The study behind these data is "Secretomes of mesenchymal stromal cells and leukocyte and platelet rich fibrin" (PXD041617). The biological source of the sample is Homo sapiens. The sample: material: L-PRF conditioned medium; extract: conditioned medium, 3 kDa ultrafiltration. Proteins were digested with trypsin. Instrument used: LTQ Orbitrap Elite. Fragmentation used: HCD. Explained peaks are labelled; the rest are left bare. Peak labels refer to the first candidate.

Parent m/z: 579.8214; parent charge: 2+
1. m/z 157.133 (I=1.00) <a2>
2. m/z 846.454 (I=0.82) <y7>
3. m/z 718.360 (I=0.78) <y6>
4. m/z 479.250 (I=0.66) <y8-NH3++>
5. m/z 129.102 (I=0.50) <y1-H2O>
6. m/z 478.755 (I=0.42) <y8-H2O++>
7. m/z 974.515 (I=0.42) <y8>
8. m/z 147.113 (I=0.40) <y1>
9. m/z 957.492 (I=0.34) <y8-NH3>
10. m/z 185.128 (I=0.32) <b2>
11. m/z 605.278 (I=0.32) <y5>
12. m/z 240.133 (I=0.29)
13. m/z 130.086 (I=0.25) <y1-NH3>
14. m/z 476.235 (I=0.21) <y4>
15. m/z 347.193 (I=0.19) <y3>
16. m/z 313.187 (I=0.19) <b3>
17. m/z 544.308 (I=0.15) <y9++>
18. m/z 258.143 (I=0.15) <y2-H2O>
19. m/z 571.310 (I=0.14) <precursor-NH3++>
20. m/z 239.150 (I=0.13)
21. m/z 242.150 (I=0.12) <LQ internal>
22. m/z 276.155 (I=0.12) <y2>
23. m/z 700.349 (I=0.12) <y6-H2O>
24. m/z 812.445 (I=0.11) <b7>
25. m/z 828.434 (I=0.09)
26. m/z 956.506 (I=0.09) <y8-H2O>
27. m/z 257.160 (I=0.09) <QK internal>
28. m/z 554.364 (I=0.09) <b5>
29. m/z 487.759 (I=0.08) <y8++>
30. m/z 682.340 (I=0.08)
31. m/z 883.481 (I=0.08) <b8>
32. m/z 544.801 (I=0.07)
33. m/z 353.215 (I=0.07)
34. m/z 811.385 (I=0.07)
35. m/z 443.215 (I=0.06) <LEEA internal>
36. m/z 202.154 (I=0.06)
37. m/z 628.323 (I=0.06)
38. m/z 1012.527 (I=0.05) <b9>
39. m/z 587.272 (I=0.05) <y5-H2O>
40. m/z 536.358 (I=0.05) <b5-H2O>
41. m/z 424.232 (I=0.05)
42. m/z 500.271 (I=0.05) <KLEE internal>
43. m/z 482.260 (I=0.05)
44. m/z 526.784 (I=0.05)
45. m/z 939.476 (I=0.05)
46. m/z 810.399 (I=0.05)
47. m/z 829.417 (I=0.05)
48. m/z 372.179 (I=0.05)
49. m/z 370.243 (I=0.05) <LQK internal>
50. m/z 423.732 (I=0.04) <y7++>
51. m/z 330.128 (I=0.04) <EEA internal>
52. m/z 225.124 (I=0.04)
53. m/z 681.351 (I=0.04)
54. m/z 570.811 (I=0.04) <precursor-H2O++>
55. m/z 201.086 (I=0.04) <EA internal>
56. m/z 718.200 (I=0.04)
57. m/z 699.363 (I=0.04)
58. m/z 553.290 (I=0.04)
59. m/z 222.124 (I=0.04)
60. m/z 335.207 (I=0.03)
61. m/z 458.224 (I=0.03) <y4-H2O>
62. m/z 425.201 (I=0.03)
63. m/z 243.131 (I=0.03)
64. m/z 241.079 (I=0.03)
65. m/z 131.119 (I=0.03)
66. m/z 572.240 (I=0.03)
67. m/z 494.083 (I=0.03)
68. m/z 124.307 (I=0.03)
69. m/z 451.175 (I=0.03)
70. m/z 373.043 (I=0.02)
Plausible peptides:
  ALQKLEEAEK [0.99]
Mods: none; Elemental formula: C50H87N13O18; Calculated monoisotopic mass: 1157.6292 Da; Error: -0.8 ppm; Share of listed intensity explained: 83%; Backbone bonds with an ion: 9 of 9; Measured neutral mass: 1157.628 Da